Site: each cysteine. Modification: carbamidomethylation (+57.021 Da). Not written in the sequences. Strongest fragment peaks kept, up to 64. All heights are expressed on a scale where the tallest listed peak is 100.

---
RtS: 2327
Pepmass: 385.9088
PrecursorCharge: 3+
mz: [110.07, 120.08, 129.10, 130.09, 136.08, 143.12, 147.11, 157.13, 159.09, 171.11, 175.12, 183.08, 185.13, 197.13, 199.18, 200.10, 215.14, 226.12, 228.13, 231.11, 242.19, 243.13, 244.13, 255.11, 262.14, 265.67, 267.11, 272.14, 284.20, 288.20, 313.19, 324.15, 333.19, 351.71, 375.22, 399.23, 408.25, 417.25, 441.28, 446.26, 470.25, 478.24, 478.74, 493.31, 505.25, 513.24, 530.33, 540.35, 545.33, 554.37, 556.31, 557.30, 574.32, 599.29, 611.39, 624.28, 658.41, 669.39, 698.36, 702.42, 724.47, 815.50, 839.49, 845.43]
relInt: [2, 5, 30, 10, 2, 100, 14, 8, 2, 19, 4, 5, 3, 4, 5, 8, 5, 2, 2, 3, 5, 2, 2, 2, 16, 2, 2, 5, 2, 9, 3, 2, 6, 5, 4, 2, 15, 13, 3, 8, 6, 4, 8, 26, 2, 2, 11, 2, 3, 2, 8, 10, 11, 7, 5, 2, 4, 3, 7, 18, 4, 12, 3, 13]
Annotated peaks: y1 +K (147.11); y2 +D (262.14); y3 +I (375.22); y4 +A (446.26); y5 +Q (574.32); y6 +K (702.42); y6++ (351.71); y7 +L (815.50); y7++ (408.25); y9++ +GI (493.31); b2 +GI (171.11); b3 +G (228.13); y1-H2O (129.10); y1-NH3 (130.09); y2-H2O (244.13); y5-H2O (556.31); y5-NH3 (557.30); a2 (143.12); internal-AI-CO (157.13); internal-AI (185.13); internal-QA (200.10); internal-LK (242.19); internal-IGI (284.20); internal-QAI (313.19); internal-LKQA (441.28)
Proposed peptides:
1. GIGILKQAIDK | 0.99
Calculated monoisotopic mass: 1154.7023 Da
Error: +2.0 ppm
Matched intensity: 67%
Species: Homo sapiens
Precursor neutral mass: 1154.705 Da
Residues whose order the peaks leave open: G1-I2

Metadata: The analysed material came from Homo sapiens. Digested with trypsin. Which fragmentation method? HCD.